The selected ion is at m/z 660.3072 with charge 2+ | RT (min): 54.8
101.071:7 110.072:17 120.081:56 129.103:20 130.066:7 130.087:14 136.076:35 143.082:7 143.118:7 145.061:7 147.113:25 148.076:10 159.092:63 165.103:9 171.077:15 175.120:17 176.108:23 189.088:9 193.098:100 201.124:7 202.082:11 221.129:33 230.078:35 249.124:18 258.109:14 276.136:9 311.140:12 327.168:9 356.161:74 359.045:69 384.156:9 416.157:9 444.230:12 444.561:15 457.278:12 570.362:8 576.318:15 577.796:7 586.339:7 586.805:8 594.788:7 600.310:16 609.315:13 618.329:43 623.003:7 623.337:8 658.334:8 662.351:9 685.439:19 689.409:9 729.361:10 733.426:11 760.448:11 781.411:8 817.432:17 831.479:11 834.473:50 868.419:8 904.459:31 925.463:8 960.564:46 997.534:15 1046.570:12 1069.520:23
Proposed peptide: [Carbamidomethyl]-DGWSAQPTC[Carbamidomethyl]IK
Confidence: 45%
Runners-up: D[Carbamidomethyl]GWSAQPTC[Carbamidomethyl]IK - 25%; something else - 30%
The doubt is over which residue is modified.
Observed mass: 1318.600 Da
Identified fragments, assuming the first: y1 147.113, y5 618.329, y7 817.432, y8 904.459, b2 230.078, b3 416.157, y1-H2O 129.103, y1-NH3 130.087, y6-NH3 729.361, a1 145.061, a2 202.082, internal QPT 327.168, immonium Q 101.071, immonium W 159.092

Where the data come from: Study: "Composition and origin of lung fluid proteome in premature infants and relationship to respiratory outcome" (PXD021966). Source species: Homo sapiens. The sample: material: blood plasma; clinical group: intubated premature infant with lung injury. The sample was digested using trypsin. MS2 spectra: HCD, acquired on Q Exactive.